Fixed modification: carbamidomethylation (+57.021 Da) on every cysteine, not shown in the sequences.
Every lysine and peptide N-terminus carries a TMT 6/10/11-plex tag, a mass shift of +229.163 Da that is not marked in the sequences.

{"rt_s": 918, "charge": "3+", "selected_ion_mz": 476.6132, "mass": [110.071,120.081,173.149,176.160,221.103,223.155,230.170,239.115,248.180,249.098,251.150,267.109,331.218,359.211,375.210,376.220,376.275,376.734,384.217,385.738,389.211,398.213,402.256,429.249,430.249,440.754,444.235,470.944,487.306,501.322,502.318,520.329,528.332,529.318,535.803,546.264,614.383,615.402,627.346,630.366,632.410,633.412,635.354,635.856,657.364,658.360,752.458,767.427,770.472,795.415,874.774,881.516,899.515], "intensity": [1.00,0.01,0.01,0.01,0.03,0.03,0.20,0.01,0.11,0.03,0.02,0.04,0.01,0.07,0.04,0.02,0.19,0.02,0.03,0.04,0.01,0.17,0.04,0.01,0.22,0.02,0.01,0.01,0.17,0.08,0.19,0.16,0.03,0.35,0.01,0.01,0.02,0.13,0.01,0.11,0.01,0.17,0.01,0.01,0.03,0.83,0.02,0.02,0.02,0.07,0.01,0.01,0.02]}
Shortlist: unidentified

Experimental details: The material is from Homo sapiens. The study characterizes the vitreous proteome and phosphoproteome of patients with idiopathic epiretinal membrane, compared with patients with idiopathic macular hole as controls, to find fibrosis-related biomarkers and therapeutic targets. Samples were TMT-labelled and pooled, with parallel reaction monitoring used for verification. The sample: material: vitreous humor. Protease: trypsin. Acquisition: HCD on Orbitrap Exploris 480.